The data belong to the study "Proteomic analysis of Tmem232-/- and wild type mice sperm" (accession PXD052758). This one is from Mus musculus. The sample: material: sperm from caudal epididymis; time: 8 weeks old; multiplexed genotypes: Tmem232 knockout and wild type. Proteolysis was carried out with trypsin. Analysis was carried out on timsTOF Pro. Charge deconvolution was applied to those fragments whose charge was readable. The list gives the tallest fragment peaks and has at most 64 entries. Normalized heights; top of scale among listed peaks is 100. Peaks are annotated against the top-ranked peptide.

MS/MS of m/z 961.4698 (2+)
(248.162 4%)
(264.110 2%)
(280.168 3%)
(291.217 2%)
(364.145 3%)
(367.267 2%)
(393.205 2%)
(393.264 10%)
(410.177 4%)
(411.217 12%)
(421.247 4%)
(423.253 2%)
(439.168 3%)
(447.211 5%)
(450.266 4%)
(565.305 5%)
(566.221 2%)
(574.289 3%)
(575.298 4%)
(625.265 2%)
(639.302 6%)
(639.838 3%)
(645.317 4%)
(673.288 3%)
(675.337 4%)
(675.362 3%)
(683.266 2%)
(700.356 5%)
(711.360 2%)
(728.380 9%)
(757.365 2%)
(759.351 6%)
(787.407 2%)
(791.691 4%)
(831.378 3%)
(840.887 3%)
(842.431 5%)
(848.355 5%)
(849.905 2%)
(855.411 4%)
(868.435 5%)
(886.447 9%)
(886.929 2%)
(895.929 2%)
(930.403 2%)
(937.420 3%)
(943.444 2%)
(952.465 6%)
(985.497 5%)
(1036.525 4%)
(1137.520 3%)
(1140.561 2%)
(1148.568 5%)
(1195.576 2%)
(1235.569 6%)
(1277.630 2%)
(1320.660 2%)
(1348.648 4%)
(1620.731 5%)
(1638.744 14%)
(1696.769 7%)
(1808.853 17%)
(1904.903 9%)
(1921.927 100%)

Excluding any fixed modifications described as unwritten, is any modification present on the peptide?
No, none to report.

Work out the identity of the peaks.
248.162 y2+ +TK, 411.217 y3+ +Y, 574.289 y4+ +Y, 645.317 y5+ +A, 937.420 y7+ +YE, 1638.744 y14+, 1808.853 y16+ +IG, 565.305 b6+, 728.380 b7+ +Y, 393.205 b8++ +G, 886.447 b9+ +T, 985.497 b10+ +V, 1148.568 b11+ +Y, 1277.630 b12+ +E, 639.302 b12++, 1348.648 b13+ +A, 1620.731 y14-H2O+, 895.929 y16-H2O++, 868.435 b9-H2O+, 1320.660 a13+, 952.465 precursor-H2O++, 1921.927 precursor+

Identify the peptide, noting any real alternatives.
IIGHGSYGTVYEAYYTK
How sure: 99%
Lower-ranked matches: nothing close